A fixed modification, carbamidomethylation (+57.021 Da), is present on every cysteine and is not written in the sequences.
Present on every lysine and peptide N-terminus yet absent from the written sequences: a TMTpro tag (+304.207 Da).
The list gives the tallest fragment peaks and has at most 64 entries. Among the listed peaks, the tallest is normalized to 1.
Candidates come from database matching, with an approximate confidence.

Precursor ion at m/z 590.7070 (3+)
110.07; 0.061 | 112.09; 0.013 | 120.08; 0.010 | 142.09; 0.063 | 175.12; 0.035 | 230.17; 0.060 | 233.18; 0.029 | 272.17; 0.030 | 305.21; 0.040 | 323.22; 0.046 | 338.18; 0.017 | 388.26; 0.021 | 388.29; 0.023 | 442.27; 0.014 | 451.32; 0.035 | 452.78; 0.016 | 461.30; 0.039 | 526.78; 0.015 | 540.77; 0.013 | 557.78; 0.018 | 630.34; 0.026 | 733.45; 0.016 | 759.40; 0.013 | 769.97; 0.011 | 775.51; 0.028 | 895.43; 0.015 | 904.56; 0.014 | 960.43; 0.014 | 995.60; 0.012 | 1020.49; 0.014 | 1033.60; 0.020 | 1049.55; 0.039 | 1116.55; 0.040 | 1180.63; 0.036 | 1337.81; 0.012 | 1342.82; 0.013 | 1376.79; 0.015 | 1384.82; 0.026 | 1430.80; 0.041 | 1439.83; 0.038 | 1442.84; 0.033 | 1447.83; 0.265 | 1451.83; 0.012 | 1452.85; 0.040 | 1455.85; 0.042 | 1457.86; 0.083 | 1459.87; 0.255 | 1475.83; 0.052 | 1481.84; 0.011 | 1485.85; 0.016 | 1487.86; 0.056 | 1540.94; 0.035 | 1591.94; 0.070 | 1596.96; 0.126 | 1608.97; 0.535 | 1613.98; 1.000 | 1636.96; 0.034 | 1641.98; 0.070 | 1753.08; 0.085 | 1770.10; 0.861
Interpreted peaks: {"R-NH3 immonium": 112.09, "y1": 175.12, "y2": 272.17, "intact tag": 305.21, "y4^2+": 388.26, "y5^2+": 452.78, "y4": 775.51, "y5": 904.56, "b3": 995.60, "y6": 1033.60, "p": 1770.10}
Match: KEEAKPR - 90%
Formula: C60[13C]21H139N15[15N]6O21; Error: +0.6 ppm; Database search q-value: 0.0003; Protein: Alpha-2-macroglobulin-like protein 1 (LOC103063139, A0A9F5J6T7); Protein positions: 761-767; Species: Python bivittatus; Neutral mass: 1769.099 Da; Order not shown by the fragments: A4-K5

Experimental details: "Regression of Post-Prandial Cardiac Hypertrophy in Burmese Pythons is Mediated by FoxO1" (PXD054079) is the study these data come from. The sample was sourced from Python bivittatus. Conditions of this sample: material: heart ventricle tissue; mixed: pooled feeding timepoints (TMT multiplex). Peptides were generated by digestion with trypsin. Instrument for these spectra: Q Exactive HF-X. Peaks come from MaxQuant's processed lists, in which most multiply charged fragments are given as 1+.